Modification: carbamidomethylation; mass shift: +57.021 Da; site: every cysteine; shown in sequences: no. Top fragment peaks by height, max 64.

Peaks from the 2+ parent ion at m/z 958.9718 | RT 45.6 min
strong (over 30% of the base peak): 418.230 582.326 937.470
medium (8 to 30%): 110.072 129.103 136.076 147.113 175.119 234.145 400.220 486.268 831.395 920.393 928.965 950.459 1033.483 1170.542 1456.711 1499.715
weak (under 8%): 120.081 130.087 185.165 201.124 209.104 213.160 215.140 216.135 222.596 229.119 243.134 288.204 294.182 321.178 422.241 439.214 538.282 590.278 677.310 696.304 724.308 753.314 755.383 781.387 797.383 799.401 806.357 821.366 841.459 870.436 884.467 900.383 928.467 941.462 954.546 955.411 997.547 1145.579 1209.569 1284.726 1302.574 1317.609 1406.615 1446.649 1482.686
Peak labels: 110.072 immonium H | 120.081 immonium F | 129.103 y1-H2O | 130.087 y1-NH3 | 147.113 y1 | 201.124 internal LS | 216.135 y2-H2O | 234.145 y2 | 321.178 y3 | 400.220 y4-H2O | 418.230 y4 | 582.326 b5-H2O | 590.278 y6 | 677.310 y7 | 806.357 y8 | 831.395 y15(2+) | 884.467 b7 | 920.393 y9 | 950.459 precursor-NH3(2+) | 997.547 b8 | 1033.483 y10 | 1170.542 y11 | 1317.609 y12 | 1446.649 y13 | 1482.686 b13-NH3 | 1499.715 b13
Candidates, best first:
1) [Carbamyl]-VLSKEFHLNESGDPSSK	99%
Modifications: carbamylation on the N-terminus; Calculated mass: 1915.9276 Da; Share of listed intensity explained: 56%; Cleavages seen: 13 of 16; From protein: Protein SET (SET, Q01105); Taxon: Homo sapiens; Residues the ladder does not order: V1-L2, S3-K4, G12-D13

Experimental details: The sample is from Homo sapiens. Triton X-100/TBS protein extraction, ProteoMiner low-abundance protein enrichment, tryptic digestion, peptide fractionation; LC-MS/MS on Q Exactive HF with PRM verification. Cleaved with trypsin. Which fragmentation method? HCD.